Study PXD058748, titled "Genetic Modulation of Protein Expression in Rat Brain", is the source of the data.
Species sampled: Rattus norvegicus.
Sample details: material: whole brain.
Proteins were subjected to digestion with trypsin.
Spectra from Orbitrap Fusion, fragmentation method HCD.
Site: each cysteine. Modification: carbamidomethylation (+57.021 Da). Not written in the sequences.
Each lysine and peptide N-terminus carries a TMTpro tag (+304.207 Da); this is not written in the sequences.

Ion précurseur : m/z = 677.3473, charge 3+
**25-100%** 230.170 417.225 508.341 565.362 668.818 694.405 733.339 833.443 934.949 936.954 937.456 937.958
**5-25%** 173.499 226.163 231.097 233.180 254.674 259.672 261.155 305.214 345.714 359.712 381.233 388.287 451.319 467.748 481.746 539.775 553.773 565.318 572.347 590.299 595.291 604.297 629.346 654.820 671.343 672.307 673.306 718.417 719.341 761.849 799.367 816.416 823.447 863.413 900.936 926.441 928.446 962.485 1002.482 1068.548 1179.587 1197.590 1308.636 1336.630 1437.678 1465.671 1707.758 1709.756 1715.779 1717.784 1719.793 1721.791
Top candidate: GRAEDEGSTEEGGK
Match confidence: 99%
Also possible: none close
Molecular formula: C70[13C]14H138N20[15N]4O33
Matched intensity: 53%
Bond coverage: 10 of 13
Precursor neutral mass: 2029.020 Da
Residues the ladder does not order: G1-R2, A3-E4, G7-S8
Fragment annotation: 226.163 (y1(2+)); 231.097 (internal-TE); 254.674 (y2(2+)); 259.672 (b2(2+)); 305.214 (cleaved tag); 359.712 (b4(2+)); 417.225 (b5(2+)); 451.319 (y1); 481.746 (b6(2+)); 508.341 (y2); 553.773 (b8(2+)); 565.362 (y3); 572.347 (b3-17); 590.299 (y9-18(2+)); 595.291 (b9-18(2+)); 604.297 (b9(2+)); 668.818 (b10(2+)); 671.343 (precursor-18(3+)); 694.405 (y4); 718.417 (b4); 733.339 (b11(2+)); 761.849 (b12(2+)); 816.416 (b5-17); 823.447 (y5); 833.443 (b5); 962.485 (b6); 1002.482 (b7-17); 1068.548 (y8); 1179.587 (y9-18); 1197.590 (y9); 1308.636 (a10); 1336.630 (b10); 1437.678 (a11); 1465.671 (b11)